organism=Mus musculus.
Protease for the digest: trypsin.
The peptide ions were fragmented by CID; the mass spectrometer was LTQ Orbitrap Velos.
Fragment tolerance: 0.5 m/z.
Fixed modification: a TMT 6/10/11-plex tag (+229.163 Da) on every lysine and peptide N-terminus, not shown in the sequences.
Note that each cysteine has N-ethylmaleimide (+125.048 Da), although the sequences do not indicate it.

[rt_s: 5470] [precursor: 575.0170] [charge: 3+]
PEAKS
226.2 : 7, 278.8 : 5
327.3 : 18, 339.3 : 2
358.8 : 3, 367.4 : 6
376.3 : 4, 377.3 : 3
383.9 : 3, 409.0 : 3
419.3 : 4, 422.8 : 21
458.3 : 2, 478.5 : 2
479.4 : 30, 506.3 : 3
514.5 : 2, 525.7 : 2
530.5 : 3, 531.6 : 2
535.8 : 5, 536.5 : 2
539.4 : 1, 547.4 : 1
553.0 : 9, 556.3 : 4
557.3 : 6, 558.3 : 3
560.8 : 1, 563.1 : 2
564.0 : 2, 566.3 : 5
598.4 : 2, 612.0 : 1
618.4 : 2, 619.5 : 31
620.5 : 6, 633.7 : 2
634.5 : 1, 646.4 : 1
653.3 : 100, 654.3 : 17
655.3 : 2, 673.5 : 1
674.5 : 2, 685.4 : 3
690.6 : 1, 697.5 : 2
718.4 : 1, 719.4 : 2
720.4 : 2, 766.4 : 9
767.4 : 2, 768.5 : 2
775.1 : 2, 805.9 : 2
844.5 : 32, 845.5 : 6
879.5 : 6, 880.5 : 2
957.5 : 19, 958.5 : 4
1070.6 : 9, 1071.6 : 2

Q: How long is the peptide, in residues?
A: Residue count: 12.

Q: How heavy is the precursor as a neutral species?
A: 1722.029 Da, calculated as (m/z − 1.00728) × 3.

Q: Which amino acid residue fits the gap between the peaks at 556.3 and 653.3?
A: For a gap of 97.0, the match is proline (P), with residue mass 97.1.

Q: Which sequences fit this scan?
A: LYLPQLIPHMLR, 99%

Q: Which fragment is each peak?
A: 278.8 [y4++] | 327.3 [y5++] | 383.9 [y6++] | 419.3 [y3+] | 422.8 [b5++] | 479.4 [b6++] | 506.3 [b2+] | 535.8 [b7++] | 553.0 [y9++] | 556.3 [y4+] | 619.5 [b3+] | 620.5 [b3+ isotope] | 653.3 [y5+] | 654.3 [y5+ isotope] | 766.4 [y6+] | 767.4 [y6+ isotope] | 775.1 [b11++] | 844.5 [b5+] | 845.5 [b5+ isotope] | 879.5 [y7+] | 880.5 [y7+ isotope] | 957.5 [b6+] | 958.5 [b6+ isotope] | 1070.6 [b7+] | 1071.6 [b7+ isotope]